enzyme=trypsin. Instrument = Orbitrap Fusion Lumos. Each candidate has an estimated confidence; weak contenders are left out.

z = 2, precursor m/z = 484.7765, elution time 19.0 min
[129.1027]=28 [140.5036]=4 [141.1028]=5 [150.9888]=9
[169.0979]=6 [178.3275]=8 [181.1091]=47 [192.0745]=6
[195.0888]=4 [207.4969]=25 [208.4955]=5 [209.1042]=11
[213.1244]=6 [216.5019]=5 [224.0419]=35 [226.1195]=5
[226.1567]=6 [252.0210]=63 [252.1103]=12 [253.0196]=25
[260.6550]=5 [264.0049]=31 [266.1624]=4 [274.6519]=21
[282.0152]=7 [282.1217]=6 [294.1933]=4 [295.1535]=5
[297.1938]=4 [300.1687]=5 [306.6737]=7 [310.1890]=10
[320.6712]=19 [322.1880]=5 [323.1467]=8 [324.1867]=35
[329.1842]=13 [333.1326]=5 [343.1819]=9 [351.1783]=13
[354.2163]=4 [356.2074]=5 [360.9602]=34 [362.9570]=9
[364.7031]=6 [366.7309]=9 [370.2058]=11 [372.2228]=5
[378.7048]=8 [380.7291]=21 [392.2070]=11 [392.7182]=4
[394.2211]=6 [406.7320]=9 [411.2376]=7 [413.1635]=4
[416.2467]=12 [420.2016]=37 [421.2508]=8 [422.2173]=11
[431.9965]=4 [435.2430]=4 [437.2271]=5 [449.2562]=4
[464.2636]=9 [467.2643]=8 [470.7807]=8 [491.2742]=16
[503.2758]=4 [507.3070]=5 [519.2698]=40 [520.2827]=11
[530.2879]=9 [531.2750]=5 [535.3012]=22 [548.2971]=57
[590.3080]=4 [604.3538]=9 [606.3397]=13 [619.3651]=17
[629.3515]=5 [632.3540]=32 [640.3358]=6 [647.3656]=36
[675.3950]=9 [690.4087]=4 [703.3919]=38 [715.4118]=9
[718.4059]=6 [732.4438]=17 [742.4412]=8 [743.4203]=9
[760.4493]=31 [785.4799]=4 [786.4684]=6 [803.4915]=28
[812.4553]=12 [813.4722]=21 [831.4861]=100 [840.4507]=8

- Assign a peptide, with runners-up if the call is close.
  KPHGQVFR
Assignment confidence: 90%

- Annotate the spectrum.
  548.30: b5
647.37: b6
324.19: b6^2
274.65: b5^2
606.34: y5
530.29: b5-H2O
840.45: y7
226.16: b2
531.28: b5-NH3
629.35: b6-H2O
322.19: y2

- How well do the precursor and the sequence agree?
  The expected m/z is 484.7749, making the error +3.4 ppm.

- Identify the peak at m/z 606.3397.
  What appears at m/z 606.3397 is y5, namely the last 5 residues (GQVFR), charge 1+.

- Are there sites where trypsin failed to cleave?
  None.